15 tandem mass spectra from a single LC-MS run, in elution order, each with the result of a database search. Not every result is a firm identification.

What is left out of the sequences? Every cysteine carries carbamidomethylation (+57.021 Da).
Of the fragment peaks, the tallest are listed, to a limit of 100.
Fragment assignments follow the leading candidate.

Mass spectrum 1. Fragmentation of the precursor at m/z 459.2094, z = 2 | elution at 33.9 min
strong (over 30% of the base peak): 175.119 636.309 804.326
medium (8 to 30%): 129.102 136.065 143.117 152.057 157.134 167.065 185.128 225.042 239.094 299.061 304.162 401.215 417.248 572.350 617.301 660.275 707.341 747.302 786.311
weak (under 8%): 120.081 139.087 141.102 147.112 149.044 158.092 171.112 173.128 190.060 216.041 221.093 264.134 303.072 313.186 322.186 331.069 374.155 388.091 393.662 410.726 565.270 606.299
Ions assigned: y1 +R at 175.12, y2 +E at 304.16, y3 +I at 417.25, y4 +Y[Phospho] at 660.28, y5 +S at 747.30, y5^2 at 374.16, y6 +G at 804.33, b2 +IG at 171.11, y1-17 at 158.09, y6-18 at 786.31, y6-18^2 at 393.66, a2 at 143.12, int. SY[Phospho]-28 at 303.07, int. SY[Phospho] at 331.07, int. GSY[Phospho] at 388.09, imm(Y(ph)) at 216.04
Match: IGSY[Phospho]IER (secure)
Molecular formula: C37H61N10O15P
From protein: Mast/stem cell growth factor receptor Kit (KIT, P10721)
Taxon: Homo sapiens
Measured neutral mass: 916.404 Da
Order not fixed by the main ion series: none

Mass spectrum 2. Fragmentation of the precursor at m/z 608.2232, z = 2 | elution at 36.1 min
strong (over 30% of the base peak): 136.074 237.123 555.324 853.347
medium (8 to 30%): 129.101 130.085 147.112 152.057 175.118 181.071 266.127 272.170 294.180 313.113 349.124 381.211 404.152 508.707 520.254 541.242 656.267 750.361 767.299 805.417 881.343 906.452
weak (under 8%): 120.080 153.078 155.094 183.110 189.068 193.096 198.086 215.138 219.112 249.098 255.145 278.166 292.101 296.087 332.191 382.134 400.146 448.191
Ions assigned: y1 +K at 147.11, y2 +F at 294.18, y3 +S at 381.21, y4 +C at 541.24, y5 +D at 656.27, y1-18 at 129.10, y1-17 at 130.09, y6-17 at 767.30, y7-98 at 853.35, y8-98^2 at 508.71, a2 at 237.12, imm(F) at 120.08, imm(Y) at 136.07
Match: TYS[Phospho]QDCSFK (secure)
Molecular formula: C48H71N12O21PS
From protein: Protein polybromo-1 (PBRM1, Q86U86)
Taxon: Homo sapiens
Measured neutral mass: 1214.432 Da
Order not fixed by the main ion series: T1-Q4

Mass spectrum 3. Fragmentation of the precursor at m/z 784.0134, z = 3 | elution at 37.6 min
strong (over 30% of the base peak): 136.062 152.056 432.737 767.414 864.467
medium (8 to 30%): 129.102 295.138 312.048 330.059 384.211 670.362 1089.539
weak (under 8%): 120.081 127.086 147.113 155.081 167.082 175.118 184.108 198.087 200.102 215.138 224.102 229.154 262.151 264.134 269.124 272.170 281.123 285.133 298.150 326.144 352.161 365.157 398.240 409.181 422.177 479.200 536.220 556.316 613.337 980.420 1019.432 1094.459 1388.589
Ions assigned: y1 +R at 175.12, y6 at 556.32, y7 +G at 613.34, y8 +G at 670.36, y9 +P at 767.41, y9^2 at 384.21, y10 +P at 864.47, y10^2 at 432.74, b5 at 326.14, b15 at 980.42, b17 +GG at 1094.46, b6-18 at 365.16, b7-18 at 422.18, b8-18 at 479.20, b9-18 at 536.22, b16-18 at 1019.43, b20-98 at 1388.59, a5 at 298.15, int. GP-28 at 127.09, int. GP at 155.08, int. GGGP at 269.12
Match: GGGGPGGGGPGGGSAGGPS[Phospho]QPPGGGGPGIR (probable)
Molecular formula: C92H145N34O37P
From protein: Far upstream element-binding protein 2 (KHSRP, Q92945)
Taxon: Homo sapiens
Measured neutral mass: 2349.018 Da
Order not fixed by the main ion series: G1-P5, G6-A15, P18-Q20, G25-I29

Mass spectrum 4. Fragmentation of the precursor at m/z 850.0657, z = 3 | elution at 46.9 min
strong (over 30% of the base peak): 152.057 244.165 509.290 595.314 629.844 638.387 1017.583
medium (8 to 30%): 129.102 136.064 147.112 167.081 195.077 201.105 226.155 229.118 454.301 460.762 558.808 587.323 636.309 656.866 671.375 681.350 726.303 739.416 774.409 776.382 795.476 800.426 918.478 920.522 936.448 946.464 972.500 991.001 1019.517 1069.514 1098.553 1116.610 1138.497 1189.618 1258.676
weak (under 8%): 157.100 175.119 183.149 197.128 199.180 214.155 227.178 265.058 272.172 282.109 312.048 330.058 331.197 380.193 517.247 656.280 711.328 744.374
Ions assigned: y1 +K at 147.11, y2 +P at 244.17, y3 +S at 331.20, y6 +PPI at 638.39, y9 +PGQ at 920.52, y9^2 at 460.76, y10^2 +P at 509.29, y13^2 +PPT at 656.87, y1-18 at 129.10, y2-18 at 226.16, y19-98^2 at 991.00, y20-98^2 at 1019.52, b3-18 at 282.11, b11-98 at 1138.50, int. PPGQ at 380.19, int. PLGPCR at 681.35
Match: DSPLGPCRGES[Phospho]PPTPPGQPPISPK (probable)
Molecular formula: C107H171N30O38PS
From protein: Phosphatidylinositol 3,4,5-trisphosphate 5-phosphatase 1 (INPP5D, Q92835)
Taxon: Homo sapiens
Measured neutral mass: 2547.175 Da
Order not fixed by the main ion series: D1-S11, P12-T14, P16-Q18, P19-I21

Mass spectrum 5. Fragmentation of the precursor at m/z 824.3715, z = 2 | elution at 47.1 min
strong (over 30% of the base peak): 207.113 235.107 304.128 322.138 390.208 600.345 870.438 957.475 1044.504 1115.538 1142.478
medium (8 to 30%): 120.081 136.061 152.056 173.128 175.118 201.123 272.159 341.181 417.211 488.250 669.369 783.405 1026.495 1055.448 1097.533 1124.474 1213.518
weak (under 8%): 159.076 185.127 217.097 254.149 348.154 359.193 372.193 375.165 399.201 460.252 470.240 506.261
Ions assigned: y1 +R at 175.12, y3 +SQ at 390.21, y5 +PI at 600.35, y9 at 1055.45, y10 +S at 1142.48, y11 +A at 1213.52, b2 +SF at 235.11, b3 +S at 322.14, b5 +LA at 506.26, y3-18 at 372.19, y6-98 at 669.37, y7-98 at 783.41, y8-98 at 870.44, y9-98 at 957.48, y10-98 at 1044.50, y10-18 at 1124.47, y11-98 at 1115.54, b2-18 at 217.10, b3-18 at 304.13, b4-18 at 417.21, b5-18 at 488.25, a2 at 207.11, int. AS at 159.08, int. SL-28 at 173.13, int. LA at 185.13, int. SL at 201.12, int. SLA-18 at 254.15, int. SLA at 272.16, int. SLAS at 359.19, imm(F) at 120.08
Match: SFSLASSSNS[Phospho]PISQR (secure)
Molecular formula: C65H107N20O28P
From protein: Oxysterol-binding protein-related protein 11 (OSBPL11, Q9BXB4)
Taxon: Homo sapiens
Measured neutral mass: 1646.728 Da
Order not fixed by the main ion series: S1-F2, S7-S10, P11-I12, S13-Q14

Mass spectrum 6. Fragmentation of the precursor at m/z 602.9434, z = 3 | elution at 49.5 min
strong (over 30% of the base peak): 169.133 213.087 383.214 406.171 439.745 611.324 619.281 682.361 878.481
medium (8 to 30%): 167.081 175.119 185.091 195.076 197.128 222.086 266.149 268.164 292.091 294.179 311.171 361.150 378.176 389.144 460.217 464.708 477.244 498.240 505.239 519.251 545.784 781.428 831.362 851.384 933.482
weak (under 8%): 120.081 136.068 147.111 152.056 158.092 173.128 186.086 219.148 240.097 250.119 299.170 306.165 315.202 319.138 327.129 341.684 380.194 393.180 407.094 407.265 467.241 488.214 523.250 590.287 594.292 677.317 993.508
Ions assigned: y1 +R at 175.12, y3 +AH at 383.21, y4 +D at 498.24, y5 +L at 611.32, y5^2 at 306.17, y6 +A at 682.36, y6^2 at 341.68, y7 +V at 781.43, y8 +P at 878.48, y8^2 at 439.75, y9 +D at 993.51, y10^2 +P at 545.78, b2 +[Gln->pyro-Glu]-QQ at 240.10, b3 +S[Phospho] at 407.09, y1-17 at 158.09, y5-17 at 594.29, b2-18 at 222.09, b4-98 at 406.17, b5-98 at 505.24, b6-98 at 619.28, b8-98 at 831.36, int. PV-28 at 169.13, int. PD-28 at 185.09, int. PV at 197.13, int. PD at 213.09, int. PVA at 268.16, int. PVN at 311.17, int. NPD at 327.13, int. PVNPD at 523.25
Match: [Gln->pyro-Glu]-QQS[Phospho]PVNPDPVALDAHR (secure)
Molecular formula: C74H116N23O28P
From protein: Protein CBFA2T1 (RUNX1T1, Q06455)
Taxon: Homo sapiens
Measured neutral mass: 1805.808 Da
Order not fixed by the main ion series: Q1-Q2, P4-N6, A14-H15

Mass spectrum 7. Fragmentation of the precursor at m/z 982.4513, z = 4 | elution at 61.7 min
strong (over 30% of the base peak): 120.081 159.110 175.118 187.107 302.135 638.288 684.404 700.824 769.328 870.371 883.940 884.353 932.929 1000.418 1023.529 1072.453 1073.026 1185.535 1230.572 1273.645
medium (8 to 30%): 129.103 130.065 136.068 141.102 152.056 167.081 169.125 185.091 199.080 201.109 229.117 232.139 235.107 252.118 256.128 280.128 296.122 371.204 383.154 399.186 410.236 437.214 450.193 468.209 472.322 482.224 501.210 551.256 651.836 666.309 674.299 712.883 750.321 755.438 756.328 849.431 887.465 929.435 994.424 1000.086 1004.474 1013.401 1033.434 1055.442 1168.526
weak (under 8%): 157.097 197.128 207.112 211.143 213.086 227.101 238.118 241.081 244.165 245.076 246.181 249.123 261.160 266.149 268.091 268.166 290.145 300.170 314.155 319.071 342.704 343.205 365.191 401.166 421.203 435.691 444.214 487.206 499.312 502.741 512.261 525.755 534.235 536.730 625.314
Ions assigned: y1 +R at 175.12, y4 +PAR at 499.31, y5 +S[Phospho] at 666.31, b3 +HNL at 365.19, b4 +F at 512.26, b6 +ED at 756.33, b7 +N at 870.37, b7^2 at 435.69, b8^2 +M at 501.21, b9 +A at 1072.45, b9^2 at 536.73, b10 +L at 1185.54, y13-98^2 at 700.82, y20-98^2 at 1073.03, int. PTG-18 at 238.12, int. PTG at 256.13, int. PSES at 401.17, imm(F) at 120.08
Match: HNLFEDNMALPSESVSSLTDLKPPTGS[Phospho]NQAS[Phospho]PARR (uncertain); or HNLFEDNMALPSESVSSLTDLKPPT[Phospho]GSNQAS[Phospho]PARR (outside chance)
Same sequence; the site is what is uncertain.
Measured neutral mass: 3925.776 Da

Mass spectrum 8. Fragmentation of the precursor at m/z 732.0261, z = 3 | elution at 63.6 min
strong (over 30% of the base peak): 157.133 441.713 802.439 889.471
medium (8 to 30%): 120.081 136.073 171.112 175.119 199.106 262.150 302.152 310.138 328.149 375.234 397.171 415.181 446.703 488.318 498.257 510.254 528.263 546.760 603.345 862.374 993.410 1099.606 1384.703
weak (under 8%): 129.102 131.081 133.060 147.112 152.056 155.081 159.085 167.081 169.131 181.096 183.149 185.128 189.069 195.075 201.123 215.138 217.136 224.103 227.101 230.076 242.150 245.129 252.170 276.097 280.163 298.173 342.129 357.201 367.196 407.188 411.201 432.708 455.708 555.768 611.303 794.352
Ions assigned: y1 +R at 175.12, y2 +S at 262.15, y3 +L at 375.23, y4 +L at 488.32, y5 +D at 603.35, y7 +AQ at 802.44, y8 +S at 889.47, y10 +PI at 1099.61, b2 +AI at 185.13, y6-18^2 at 357.20, y13-98 at 1384.70, a2 at 157.13, int. PT-28 at 171.11, int. PT-18 at 181.10, int. PT at 199.11, int. SI at 201.12, int. IT at 215.14, int. PIS-18 at 280.16, int. PIS at 298.17, int. PTE-18 at 310.14, int. PTE at 328.15, int. PTES at 415.18, int. PTESI at 528.26
Match: AIPTESITDS[Phospho]PISAQDLLSR (probable); or AIPTESIT[Phospho]DSPISAQDLLSR (outside chance)
Same sequence; the site is what is uncertain.
Molecular formula: C90H153N24O37P
From protein: Zinc finger protein 282 (ZNF282, Q9UDV7)
Taxon: Homo sapiens
Measured neutral mass: 2193.056 Da
Order not fixed by the main ion series: A1-I2, P3-S10, P11-I12, A14-Q15

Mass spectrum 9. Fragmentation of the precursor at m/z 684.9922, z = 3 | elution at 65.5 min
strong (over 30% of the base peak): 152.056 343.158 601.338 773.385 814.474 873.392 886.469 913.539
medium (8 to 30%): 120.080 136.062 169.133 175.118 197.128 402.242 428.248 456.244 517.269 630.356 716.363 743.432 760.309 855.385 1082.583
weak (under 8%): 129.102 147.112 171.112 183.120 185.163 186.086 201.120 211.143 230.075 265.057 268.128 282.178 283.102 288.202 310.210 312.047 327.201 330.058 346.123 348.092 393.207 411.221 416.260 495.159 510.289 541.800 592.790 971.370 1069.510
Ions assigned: y1 +R at 175.12, y2 +L at 288.20, y3 +Q at 416.26, y5 +GQ at 601.34, y6 +D at 716.36, y7 +G at 773.39, y8 +L at 886.47, y10 +PV at 1082.58, y10^2 at 541.80, b2 +S[Phospho]P at 265.06, b8 at 971.37, b3-98 at 268.13, b3-18 at 348.09, b4-18 at 495.16, b7-98 at 760.31, b8-98 at 873.39, b10-98 at 1069.51, int. PV-28 at 169.13, int. LG at 171.11, int. GQ at 186.09, int. PV at 197.13, int. LP at 211.14, int. GDG at 230.08, int. LPV at 310.21, int. SEE at 346.12, imm(F) at 120.08
Match: S[Phospho]PTFSEELPVLGDGQQLR (secure)
Molecular formula: C86H138N23O33P
From protein: Spindle and centriole-associated protein 1 (SPICE1, Q8N0Z3)
Taxon: Homo sapiens
Measured neutral mass: 2051.955 Da
Order not fixed by the main ion series: S1-P2, T3-L8, P9-V10, G14-Q15
Probably co-isolated: LDNLVAILDINR (2+, m/z 684.90): b3 at 343.16, y3 at 402.24, b4 at 456.24, y4 at 517.27, y5 at 630.36, y6 at 743.43, y7 at 814.47, y8 at 913.54

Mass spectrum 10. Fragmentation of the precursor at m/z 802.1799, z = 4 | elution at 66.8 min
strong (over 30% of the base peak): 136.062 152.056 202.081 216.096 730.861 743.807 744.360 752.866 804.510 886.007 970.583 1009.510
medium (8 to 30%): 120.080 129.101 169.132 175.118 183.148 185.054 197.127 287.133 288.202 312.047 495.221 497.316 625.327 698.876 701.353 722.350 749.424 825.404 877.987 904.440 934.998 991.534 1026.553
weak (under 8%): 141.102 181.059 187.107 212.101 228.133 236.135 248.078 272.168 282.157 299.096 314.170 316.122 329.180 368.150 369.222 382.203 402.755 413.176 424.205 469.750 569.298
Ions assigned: y1 +R at 175.12, y4 +PPK at 497.32, y7 +PPL at 804.51, y7^2 at 402.76, y17^2 at 935.00, y18^2 +I at 991.53, b2 +NS at 202.08, b3 +N at 316.12, b4 +P at 413.18, b6 +VI at 625.33, b8 +AE at 825.40, y9-98 at 970.58, y17-98^2 at 886.01, b2-17 at 185.05, b3-17 at 299.10, b5-17 at 495.22, int. SQA at 287.13, int. IAE at 314.17, int. LSQ at 329.18
Match: NSNPVIAELSQAINSGTLLSKPS[Phospho]PPLPPKR (probable)
Molecular formula: C138H234N39O46P
From protein: Phosphatase and actin regulator 4 (PHACTR4, Q8IZ21)
Taxon: Homo sapiens
Measured neutral mass: 3204.690 Da
Order not fixed by the main ion series: N1-S2, V5-I6, A7-E8, L9-A12, N14-S23, P24-L26, P27-K29

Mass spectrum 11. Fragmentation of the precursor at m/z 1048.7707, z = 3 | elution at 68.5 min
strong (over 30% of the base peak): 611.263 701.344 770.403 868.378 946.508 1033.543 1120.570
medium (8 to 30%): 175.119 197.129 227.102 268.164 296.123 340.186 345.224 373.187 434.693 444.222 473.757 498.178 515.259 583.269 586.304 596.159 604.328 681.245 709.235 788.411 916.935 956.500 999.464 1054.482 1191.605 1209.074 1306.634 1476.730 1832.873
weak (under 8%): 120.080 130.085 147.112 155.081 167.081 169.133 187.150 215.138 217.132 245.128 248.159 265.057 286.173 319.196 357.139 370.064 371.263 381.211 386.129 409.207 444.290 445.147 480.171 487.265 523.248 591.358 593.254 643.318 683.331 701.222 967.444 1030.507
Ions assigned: y1 +K at 147.11, y2 +T at 248.16, y3 +A at 319.20, y6 +PTS at 604.33, y8 +PS[Phospho] at 868.38, y8^2 at 434.69, y9 +V at 967.44, y10 +S at 1054.48, b2 +LT at 215.14, b3 +A at 286.17, b10 at 1030.51, y1-17 at 130.09, y8-98 at 770.40, y10-98 at 956.50, b2-18 at 197.13, b3-18 at 268.16
Match: LTALNDSSLDLSMDSDNS[Phospho]MSVPS[Phospho]PTSATK (uncertain); or LTALNDSSLDLS[Phospho]MDSDNSMSVPS[Phospho]PTSATK (outside chance); or LTALNDSSLDLSMDS[Phospho]DNSMSVPS[Phospho]PTSATK (outside chance)
Same sequence; the site is what is uncertain.
Measured neutral mass: 3143.290 Da

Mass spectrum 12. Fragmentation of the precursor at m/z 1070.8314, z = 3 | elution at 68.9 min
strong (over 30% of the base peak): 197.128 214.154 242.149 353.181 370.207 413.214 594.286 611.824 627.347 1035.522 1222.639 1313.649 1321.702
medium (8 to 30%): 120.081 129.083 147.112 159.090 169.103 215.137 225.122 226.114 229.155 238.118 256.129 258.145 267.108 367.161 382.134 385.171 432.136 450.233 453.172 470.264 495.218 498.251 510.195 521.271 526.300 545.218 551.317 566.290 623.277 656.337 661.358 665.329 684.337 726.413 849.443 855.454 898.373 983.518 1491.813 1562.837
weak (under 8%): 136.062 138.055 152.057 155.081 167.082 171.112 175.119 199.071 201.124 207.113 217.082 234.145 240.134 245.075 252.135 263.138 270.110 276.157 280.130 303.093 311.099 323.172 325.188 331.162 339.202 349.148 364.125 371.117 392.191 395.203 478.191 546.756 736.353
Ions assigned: y1 +K at 147.11, y2 +E at 276.16, y3 +H at 413.21, y3^2 at 207.11, y4 +I at 526.30, y5 +T at 627.35, y6 +V at 726.41, y7 +E at 855.45, y8 +Q at 983.52, b2 +QL at 242.15, b3 +Q at 370.21, y2-18 at 258.15, y3-18 at 395.20, y11-98 at 1222.64, y11-98^2 at 611.82, y12-98 at 1321.70, y12-98^2 at 661.36, y14-98 at 1491.81, y15-98 at 1562.84, b2-17 at 225.12, b3-17 at 353.18, b4-17 at 450.23, b5-17 at 521.27, b7-98 at 736.35, b8-98 at 849.44, b9-98 at 1035.52, a2 at 214.15, int. GL at 171.11, int. TI-18 at 197.13, int. VT at 201.12, int. TI at 215.14, int. HE at 267.11, int. LQP at 339.20, int. LQEV at 470.26, imm(W) at 159.09
Match: QLQPAS[Phospho]ELWSSDGAAGLVGS[Phospho]LQEVTIHEK (uncertain); or QLQPASELWSS[Phospho]DGAAGLVGS[Phospho]LQEVTIHEK (outside chance); or QLQPASELWS[Phospho]SDGAAGLVGS[Phospho]LQEVTIHEK (outside chance)
Same sequence; the site is what is uncertain.
From protein: Anaphase-promoting complex subunit 1 (ANAPC1, Q9H1A4)
Taxon: Homo sapiens
Measured neutral mass: 3209.472 Da

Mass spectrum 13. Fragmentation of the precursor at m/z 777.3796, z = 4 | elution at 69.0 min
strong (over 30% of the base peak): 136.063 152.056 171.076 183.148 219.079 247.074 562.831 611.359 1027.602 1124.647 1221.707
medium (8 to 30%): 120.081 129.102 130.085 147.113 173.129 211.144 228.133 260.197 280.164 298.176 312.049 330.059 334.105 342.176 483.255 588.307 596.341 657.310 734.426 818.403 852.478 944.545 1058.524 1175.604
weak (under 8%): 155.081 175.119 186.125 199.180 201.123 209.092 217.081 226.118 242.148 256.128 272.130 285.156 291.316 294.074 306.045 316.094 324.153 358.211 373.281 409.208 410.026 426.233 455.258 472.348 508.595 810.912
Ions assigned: y1 +K at 147.11, y2 +I at 260.20, y3 +L at 373.28, y4 +V at 472.35, y9 at 1027.60, y10 +P at 1124.65, y10^2 at 562.83, y11 +P at 1221.71, y11^2 at 611.36, b2 +DM at 247.07, b3 +S at 334.11, y1-18 at 129.10, y1-17 at 130.09, y16-98^2 at 852.48, y18-98^2 at 944.55, b3-18 at 316.09, a2 at 219.08, int. LS-28 at 173.13, int. PL-28 at 183.15, int. GK at 186.13, int. LS at 201.12, int. PL at 211.14, int. SE at 217.08, int. ALG at 242.15, int. SPL-18 at 280.16, int. SPL at 298.18, int. PPE at 324.15, int. PLSETE at 657.31
Match: DMSPLSETEMALGKDVT[Phospho]PPPETEVVLIK (probable)
Molecular formula: C132H221N30O49PS2
From protein: Microtubule-associated protein 4 (MAP4, P27816)
Taxon: Homo sapiens
Measured neutral mass: 3105.489 Da
Order not fixed by the main ion series: D1-M2, P4-T17, P20-V24

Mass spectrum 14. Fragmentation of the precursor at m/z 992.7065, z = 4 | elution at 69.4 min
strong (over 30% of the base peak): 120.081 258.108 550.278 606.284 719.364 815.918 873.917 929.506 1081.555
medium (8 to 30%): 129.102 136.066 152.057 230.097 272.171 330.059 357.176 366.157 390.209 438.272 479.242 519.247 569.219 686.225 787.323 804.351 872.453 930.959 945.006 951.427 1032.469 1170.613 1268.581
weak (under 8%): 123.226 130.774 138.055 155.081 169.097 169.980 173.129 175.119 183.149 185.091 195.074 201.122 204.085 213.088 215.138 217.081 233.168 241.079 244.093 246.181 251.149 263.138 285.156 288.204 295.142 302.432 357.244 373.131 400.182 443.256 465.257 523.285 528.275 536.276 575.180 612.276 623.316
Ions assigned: y1 +R at 175.12, y4 +GAS at 390.21, y5 +E at 519.25, y6 +S at 606.28, y7 +L at 719.36, y9 +PI at 929.51, y9^2 at 465.26, y12 +ATS[Phospho] at 1268.58, y16^2 at 873.92, b4 at 400.18, b8 at 804.35, b9 +F at 951.43, y12-98 at 1170.61, b6-17 at 569.22, b8-17 at 787.32, b10-18 at 1032.47, int. LS-28 at 173.13, int. LS at 201.12, int. TD at 217.08, int. DQ at 244.09, int. HL at 251.15, int. QE at 258.11, int. FF at 295.14, int. VQE at 357.18, int. PMH at 366.16, int. IPMH at 479.24, int. PMHLA at 550.28, imm(F) at 120.08
Match: LGDNGEAFFVQETDNDQEVIPMHLATS[Phospho]PILSEGASR (favoured); or LGDNGEAFFVQETDNDQEVIPMHLAT[Phospho]SPILSEGASR (outside chance)
Same sequence; the site is what is uncertain.
From protein: Phosphatidate phosphatase LPIN1 (LPIN1, Q14693)
Taxon: Homo sapiens
Measured neutral mass: 3966.797 Da

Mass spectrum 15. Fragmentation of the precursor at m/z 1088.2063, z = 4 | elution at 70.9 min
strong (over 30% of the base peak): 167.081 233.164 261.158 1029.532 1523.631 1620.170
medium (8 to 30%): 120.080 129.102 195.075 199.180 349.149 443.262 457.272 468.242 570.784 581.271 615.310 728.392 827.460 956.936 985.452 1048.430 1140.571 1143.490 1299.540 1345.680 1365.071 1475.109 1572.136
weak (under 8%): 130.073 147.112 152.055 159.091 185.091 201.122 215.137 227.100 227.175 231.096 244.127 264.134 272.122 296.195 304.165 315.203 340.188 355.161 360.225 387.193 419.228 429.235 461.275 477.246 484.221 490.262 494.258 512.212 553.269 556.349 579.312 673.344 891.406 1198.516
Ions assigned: y1 +K at 147.11, y4 +ASN at 419.23, y5 +A at 490.26, y10 at 1029.53, y11^2 +K at 579.31, y13 +GM at 1345.68, y13^2 at 673.34, y16^2 +CFE at 891.41, y17^2 +M at 956.94, y20^2 +EED at 1143.49, b2 +FI at 261.16, b3 +V at 360.23, b4 +T at 461.28, y1-18 at 129.10, y2-17 at 244.13, y21-18^2 at 1198.52, y23-98^2 at 1299.54, y24-98^2 at 1365.07, y26-98^2 at 1475.11, y27-98^2 at 1523.63, y28-98^2 at 1572.14, b4-18 at 443.26, b5-18 at 556.35, b7-18 at 728.39, b8-18 at 827.46, a2 at 233.16, int. VT at 201.12, int. TL at 215.14, int. DGV at 272.12, int. VTLD at 429.24, imm(F) at 120.08
Match: FIVTLDGVPS[Phospho]PPGYMS[Phospho]DQEEDMCFEGMKPVNQTAASNK (favoured); or FIVT[Phospho]LDGVPSPPGYMS[Phospho]DQEEDMCFEGMKPVNQTAASNK (outside chance)
Same sequence; the site is what is uncertain.
From protein: Zinc finger CCCH domain-containing protein 14 (ZC3H14, Q6PJT7)
Taxon: Homo sapiens
Measured neutral mass: 4348.796 Da

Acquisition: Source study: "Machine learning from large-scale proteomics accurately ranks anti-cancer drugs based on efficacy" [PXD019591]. Species of origin: Homo sapiens. Sample details: material: cancer cell line. The sample was digested using trypsin. Tandem mass spectra were obtained on Q Exactive Plus.